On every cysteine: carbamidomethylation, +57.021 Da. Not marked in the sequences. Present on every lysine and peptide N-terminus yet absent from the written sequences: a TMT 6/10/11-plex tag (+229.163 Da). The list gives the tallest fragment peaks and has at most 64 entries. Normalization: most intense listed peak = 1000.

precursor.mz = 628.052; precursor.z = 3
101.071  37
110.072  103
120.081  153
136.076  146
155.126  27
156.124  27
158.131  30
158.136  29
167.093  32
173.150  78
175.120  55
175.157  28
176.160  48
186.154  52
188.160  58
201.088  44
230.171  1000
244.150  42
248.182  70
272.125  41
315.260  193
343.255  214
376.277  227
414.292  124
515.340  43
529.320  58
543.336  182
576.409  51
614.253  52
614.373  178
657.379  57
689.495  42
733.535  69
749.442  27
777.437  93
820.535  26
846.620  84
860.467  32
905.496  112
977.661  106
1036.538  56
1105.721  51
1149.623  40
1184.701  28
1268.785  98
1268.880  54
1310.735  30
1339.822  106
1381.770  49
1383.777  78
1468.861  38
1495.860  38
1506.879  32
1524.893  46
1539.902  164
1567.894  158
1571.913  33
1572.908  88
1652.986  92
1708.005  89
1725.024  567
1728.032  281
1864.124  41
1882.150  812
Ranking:
1) IAEAYQMLKK 99%
PTMs: only the fixed ones
Share of listed intensity explained: 60%
Cleavages seen: 9 of 9
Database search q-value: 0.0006
Protein: ADP-ribosylation factor-binding protein GGA1 (GGA1, Q9UJY5)
Protein positions: 132-141
Neutral mass: 1881.134 Da
Residues whose order the peaks leave open: none
Assignments: 230.17 -> tag ion, 1882.15 -> parent, 376.28 -> y1, 343.26 -> b1, 315.26 -> a1, 543.34 -> b3, 614.37 -> b4, 1539.90 -> y9, 136.08 -> Imm-Y, 414.29 -> b2, 905.50 -> b6, 1339.82 -> y7, 977.66 -> y4, 1268.79 -> y6, 777.44 -> b5, 846.62 -> y3, 733.54 -> y2, 1036.54 -> b7, 1105.72 -> y5, 515.34 -> a3, 272.13 -> int(AEA), 1149.62 -> b8, 1468.86 -> y8, 101.07 -> Imm-Q, 1506.88 -> b9, 749.44 -> a5

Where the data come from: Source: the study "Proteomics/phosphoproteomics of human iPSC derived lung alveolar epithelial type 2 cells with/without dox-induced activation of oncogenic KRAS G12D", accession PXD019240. Taxon: Homo sapiens. The sample: strain: iPSC line with NKX2-1 GFP and SFTPC tdTomato reporters; material: iPSC-derived alveolar epithelial type 2 cells; genotype: doxycycline-inducible KRAS G12D in AAVS1; extract: whole proteome; tmt mix: doxycycline vs vehicle. Protein digestion was performed with trypsin. Note that the instrument was Q Exactive HF-X. Fragment peaks have been charge-reduced to 1+ wherever their charge could be determined.